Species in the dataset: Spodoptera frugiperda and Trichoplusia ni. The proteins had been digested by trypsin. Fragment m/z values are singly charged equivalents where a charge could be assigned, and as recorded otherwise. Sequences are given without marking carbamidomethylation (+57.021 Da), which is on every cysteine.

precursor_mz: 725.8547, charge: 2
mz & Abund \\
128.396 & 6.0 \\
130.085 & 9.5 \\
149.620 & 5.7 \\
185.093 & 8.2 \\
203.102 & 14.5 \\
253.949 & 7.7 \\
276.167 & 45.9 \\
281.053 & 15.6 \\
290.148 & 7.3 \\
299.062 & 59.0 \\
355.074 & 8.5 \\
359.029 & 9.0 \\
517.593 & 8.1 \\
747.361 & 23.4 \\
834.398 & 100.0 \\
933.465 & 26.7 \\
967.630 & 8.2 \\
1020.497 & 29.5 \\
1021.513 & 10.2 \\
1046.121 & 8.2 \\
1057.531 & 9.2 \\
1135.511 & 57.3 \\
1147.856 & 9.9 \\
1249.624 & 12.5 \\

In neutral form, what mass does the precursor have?
1449.695 Da, calculated as (m/z − 1.00728) × 2.

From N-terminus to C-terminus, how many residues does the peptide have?
Peptide length = 14 residues.

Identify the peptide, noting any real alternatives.
TTLDSVSGDLADTR
Match confidence: almost certain, 99%

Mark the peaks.
185.093 b2-H2O
203.102 b2
276.167 y2
747.361 y7
834.398 y8
933.465 y9
1020.497 y10
1135.511 y11

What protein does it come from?
Splicing factor 3B subunit 3 (LOC118272436, A0A2H1W0W3, Spodoptera frugiperda), residues 669 to 682; number of other genes with the same peptide: 1.

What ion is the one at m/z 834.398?
The ion at m/z 834.398 is y8, corresponding to the last 8 residues (SGDLADTR), charge 1+.

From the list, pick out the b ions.
b2.

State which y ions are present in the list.
y2, y7, y8, y9, y10 and y11.